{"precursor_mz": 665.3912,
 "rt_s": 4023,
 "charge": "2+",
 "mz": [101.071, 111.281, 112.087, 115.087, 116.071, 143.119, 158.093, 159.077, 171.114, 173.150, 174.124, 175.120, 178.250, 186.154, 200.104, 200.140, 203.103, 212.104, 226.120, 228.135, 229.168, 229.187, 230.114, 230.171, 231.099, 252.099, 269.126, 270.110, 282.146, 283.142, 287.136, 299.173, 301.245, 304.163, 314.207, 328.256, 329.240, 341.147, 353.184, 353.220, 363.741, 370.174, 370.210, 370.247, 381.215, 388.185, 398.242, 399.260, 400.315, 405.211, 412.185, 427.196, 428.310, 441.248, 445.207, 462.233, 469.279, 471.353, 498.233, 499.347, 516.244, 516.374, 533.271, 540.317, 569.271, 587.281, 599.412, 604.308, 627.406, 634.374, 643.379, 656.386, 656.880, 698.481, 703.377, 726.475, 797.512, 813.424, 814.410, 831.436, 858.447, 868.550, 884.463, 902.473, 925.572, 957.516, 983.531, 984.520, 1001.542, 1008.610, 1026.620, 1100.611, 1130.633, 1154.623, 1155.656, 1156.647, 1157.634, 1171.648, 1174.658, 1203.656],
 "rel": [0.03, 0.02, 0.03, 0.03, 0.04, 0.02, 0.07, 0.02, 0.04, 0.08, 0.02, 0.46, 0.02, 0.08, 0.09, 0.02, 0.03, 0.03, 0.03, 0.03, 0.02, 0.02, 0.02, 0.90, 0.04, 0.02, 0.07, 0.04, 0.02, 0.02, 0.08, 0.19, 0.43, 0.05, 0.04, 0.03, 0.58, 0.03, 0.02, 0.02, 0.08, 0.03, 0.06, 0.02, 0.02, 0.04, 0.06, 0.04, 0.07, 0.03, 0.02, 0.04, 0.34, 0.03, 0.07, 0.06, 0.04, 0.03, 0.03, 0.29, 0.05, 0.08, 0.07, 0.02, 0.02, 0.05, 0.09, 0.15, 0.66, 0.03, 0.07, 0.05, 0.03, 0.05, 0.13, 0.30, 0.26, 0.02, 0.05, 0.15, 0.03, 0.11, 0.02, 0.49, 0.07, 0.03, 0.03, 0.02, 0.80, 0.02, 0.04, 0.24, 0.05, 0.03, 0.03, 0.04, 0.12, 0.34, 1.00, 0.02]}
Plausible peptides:
#1 [+229.1629]-VVAQVAAGTER	0.99
Mods: a TMT 6/10/11-plex tag on the N-terminus | Molecular formula: C54[13C]4H101N16[15N]O18 | Error: +4.8 ppm | Intensity explained: 72% | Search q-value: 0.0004 | Taxon: Desulfitobacterium hafniense | Residues whose order the peaks leave open: none
Fragment assignments:
imm(Q) 101.071
imm(R-NH3) 112.087
internal-VA-CO 143.119
y(1)-NH3 158.093
internal-GT 159.077
internal-VA 171.114
y(1) 175.120
internal-AQ 200.104
internal-QV-CO 200.140
internal-TE-CO 203.103
internal-AGT-H2O 212.104
internal-QV 228.135
internal-AGT 230.114
cleaved tag 230.171
internal-TE 231.099
y(2)-NH3 287.136
internal-VAQ 299.173
a(1) 301.245
y(2) 304.163
b(1) 329.240
internal-AQVA 370.210
y(3)-NH3 388.185
internal-VAQV 398.242
a(2) 400.315
y(3) 405.211
b(2) 428.310
y(4)-NH3 445.207
y(4) 462.233
a(3) 471.353
b(3) 499.347
y(5)-NH3 516.244
y(5) 533.271
y(6)-NH3 587.281
a(4) 599.412
y(6) 604.308
b(4) 627.406
precursor-H2O^2 656.386
precursor-NH3^2 656.880
a(5) 698.481
y(7) 703.377
b(5) 726.475
b(6) 797.512
y(8)-H2O 813.424
y(8)-NH3 814.410
y(8) 831.436
b(7) 868.550
y(9)-H2O 884.463
y(9) 902.473
b(8) 925.572
y(10)-H2O 983.531
y(10)-NH3 984.520
y(10) 1001.542
b(9)-H2O 1008.610
b(9) 1026.620
b(10) 1155.656

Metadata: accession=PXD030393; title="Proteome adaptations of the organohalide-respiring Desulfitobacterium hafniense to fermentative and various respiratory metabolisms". The sample comes from Desulfitobacterium hafniense DCB-2. Recorded for this sample: strain: DCB-2; material: cells; extract: OFF-Gel peptide fraction; fraction: 04. The proteins were cleaved with trypsin. MS instrument: Orbitrap Fusion Lumos | fragmentation: HCD.